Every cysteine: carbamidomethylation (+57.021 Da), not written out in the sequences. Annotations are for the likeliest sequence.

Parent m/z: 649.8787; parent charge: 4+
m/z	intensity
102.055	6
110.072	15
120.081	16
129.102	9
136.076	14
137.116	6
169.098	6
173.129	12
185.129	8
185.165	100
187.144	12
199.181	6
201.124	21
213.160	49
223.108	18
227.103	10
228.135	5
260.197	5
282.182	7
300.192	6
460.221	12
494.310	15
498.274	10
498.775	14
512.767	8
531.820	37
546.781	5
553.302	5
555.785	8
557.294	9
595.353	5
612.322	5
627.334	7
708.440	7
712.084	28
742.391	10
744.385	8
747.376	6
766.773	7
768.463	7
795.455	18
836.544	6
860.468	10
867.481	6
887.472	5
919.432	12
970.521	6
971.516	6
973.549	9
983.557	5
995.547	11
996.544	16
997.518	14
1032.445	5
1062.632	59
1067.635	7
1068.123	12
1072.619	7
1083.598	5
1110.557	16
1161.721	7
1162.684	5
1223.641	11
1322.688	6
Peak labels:
102.055  imm E
110.072  imm H
129.102  y1-H2O
136.076  imm Y
169.098  PA internal
173.129  LS-CO internal
185.129  IA internal
185.165  a2
201.124  LS internal
213.160  b2
227.103  PE internal
260.197  y2
282.182  b3-H2O
300.192  b3
494.310  y4
531.820  y9^2
595.353  y5
708.440  y6
712.084  y19^3
795.455  y21^3
836.544  y7
1062.632  y9
1067.635  y19^2
Top candidate: VLSYPAHEQIALLVPEKLTPHLK
Confidence in the match: 0.99
Next best: none found
Calculated monoisotopic mass: 2595.4788 Da
Precursor error: +2.6 ppm
Matched intensity: 56%
Source protein: Endoplasmic reticulum aminopeptidase 2 (ERAP2, Q6P179)
Protein's organism: Homo sapiens
Order taken from the database: V1-L2, P5-V14, P15-E16, P20-H21, L22-K23

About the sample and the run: The analysed material came from Homo sapiens. Sample conditions: extract: whole proteome; method: triplex SILAC (light/medium/heavy), basic reversed-phase fractionation, Q Exactive; silac mix: light DMSO, medium lenalidomide 1 uM, heavy lenalidomide 10 uM; fraction: 05. The peptides result from digestion with trypsin. The fragments were produced by HCD.